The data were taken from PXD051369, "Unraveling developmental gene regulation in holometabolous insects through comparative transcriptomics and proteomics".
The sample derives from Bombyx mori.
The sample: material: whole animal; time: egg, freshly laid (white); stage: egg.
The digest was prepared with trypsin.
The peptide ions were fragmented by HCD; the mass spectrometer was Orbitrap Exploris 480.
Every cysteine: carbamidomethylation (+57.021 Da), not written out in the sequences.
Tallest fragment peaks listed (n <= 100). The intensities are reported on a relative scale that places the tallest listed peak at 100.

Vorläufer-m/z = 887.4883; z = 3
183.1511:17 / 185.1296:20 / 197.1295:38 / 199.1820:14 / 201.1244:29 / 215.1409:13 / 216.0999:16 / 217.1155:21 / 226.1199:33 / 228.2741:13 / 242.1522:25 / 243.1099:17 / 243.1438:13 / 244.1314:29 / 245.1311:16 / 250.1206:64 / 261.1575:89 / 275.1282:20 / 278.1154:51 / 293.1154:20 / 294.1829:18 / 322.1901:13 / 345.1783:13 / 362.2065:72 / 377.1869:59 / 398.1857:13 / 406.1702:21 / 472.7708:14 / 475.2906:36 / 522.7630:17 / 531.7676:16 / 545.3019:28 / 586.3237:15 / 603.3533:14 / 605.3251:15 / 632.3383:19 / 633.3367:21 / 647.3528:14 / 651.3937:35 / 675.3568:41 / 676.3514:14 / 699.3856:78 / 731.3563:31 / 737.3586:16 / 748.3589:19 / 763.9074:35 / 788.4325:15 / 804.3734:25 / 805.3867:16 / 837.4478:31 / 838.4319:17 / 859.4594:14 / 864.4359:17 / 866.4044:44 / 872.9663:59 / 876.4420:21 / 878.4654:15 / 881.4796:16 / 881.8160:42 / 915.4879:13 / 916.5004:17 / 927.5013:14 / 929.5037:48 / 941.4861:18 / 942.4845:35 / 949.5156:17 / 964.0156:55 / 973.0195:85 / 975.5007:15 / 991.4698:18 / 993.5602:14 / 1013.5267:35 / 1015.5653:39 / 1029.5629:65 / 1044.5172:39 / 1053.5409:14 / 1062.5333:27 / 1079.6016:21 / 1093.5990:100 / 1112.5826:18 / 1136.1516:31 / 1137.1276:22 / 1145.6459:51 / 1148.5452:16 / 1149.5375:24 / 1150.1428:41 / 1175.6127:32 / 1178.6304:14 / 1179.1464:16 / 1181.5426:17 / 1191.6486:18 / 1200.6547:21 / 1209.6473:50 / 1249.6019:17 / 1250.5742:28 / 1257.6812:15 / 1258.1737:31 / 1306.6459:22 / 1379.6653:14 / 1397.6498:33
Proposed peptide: RLEFELRPGALDEFALSIQLTNK (confident, 99%)
Modified residues: none
Error: +3.7 ppm
Matched intensity: 43%
Backbone bonds with an ion: 14 of 22
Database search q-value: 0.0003
Precursor neutral mass: 2659.443 Da
Stretches of unproven order: R1-E5, P8-D12
Explained peaks: 261.1575 y2 | 362.2065 y3 | 475.2906 y4 | 603.3533 y5 | 993.5602 y18++ | 675.3568 b5 | 788.4325 b6 | 472.7708 b7++ | 699.3856 b12++ | 763.9074 b13++ | 837.4478 b14++ | 872.9663 b15++ | 929.5037 b16++ | 973.0195 b17++ | 1029.5629 b18++ | 1093.5990 b19++ | 1150.1428 b20++ | 1200.6547 b21++ | 1257.6812 b22++ | 244.1314 y2-NH3 | 345.1783 y3-NH3 | 586.3237 y5-NH3 | 927.5013 b7-NH3 | 864.4359 b15-NH3++ | 964.0156 b17-H2O++ | 1191.6486 b21-H2O++ | 647.3528 a5 | 881.4796 precursor-H2O+++ | 881.8160 precursor-NH3+++ | 226.1199 int. PGA | 242.1522 int. GAL | 1258.1737 b22++ M+1